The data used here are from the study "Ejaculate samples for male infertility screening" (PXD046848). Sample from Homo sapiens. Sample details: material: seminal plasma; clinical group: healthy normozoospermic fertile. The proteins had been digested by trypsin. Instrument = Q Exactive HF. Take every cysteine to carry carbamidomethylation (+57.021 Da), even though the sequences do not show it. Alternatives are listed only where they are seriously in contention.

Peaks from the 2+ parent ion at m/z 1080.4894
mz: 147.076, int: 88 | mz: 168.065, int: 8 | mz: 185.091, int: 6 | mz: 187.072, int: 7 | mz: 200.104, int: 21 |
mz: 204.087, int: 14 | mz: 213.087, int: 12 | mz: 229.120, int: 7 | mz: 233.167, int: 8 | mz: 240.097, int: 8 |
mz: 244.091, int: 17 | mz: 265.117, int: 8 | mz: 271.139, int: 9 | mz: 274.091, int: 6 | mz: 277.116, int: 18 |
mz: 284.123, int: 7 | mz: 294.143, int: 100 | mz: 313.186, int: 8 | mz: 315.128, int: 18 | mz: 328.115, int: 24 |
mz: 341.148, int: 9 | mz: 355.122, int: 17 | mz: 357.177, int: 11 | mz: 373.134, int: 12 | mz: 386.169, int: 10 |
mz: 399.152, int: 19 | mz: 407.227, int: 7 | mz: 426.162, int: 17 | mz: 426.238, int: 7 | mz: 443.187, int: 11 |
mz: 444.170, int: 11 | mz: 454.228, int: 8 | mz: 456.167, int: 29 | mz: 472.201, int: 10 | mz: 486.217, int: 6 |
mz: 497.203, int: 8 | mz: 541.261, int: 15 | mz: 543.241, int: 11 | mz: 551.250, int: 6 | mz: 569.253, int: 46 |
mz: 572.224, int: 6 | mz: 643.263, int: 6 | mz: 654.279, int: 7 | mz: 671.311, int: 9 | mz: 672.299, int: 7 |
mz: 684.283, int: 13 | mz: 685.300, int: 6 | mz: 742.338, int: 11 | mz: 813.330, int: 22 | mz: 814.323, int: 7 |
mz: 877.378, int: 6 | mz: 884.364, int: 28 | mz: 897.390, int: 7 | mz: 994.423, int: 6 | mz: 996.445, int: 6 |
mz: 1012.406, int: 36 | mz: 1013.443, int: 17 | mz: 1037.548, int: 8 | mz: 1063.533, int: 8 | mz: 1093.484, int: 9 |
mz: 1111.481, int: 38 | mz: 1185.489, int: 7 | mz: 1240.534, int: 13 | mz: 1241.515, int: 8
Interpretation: DPDAGIDEAQVEQDAQALFQ (confidence 0.99)
Calculated mass: 2158.9655 Da
Precursor error: -0.6 ppm
Bonds covered: 14 of 19
Species: Homo sapiens
Precursor neutral mass: 2158.964 Da
Order not shown by the fragments: D1-P2, Q13-A17
Labelled peaks: 294.14 is y2, 147.08 is y1, 569.25 is b6, 1111.48 is b11, 1012.41 is b10, 456.17 is b5, 884.36 is b9, 328.12 is b3, 813.33 is b8, 200.10 is AQ internal, 399.15 is b4, 277.12 is y2-NH3, 315.13 is QDA internal, 244.09 is QD internal, 355.12 is EQD-H2O internal, 541.26 is a6, 1240.53 is b12, 684.28 is b7, 213.09 is b2, 373.13 is EQD internal, 443.19 is QDAQ internal, 357.18 is QVE internal, 444.17 is DEAQ internal, 386.17 is DAQA internal, 472.20 is VEQD internal, 271.14 is AQA internal, 341.15 is PDAG internal, 1093.48 is b11-H2O, 313.19 is QAL internal, 454.23 is PDAGI internal, 187.07 is DA internal, 407.23 is y3, 284.12 is PDA internal, 229.12 is ID internal, 994.42 is b10-H2O, 551.25 is b6-H2O, 185.09 is a2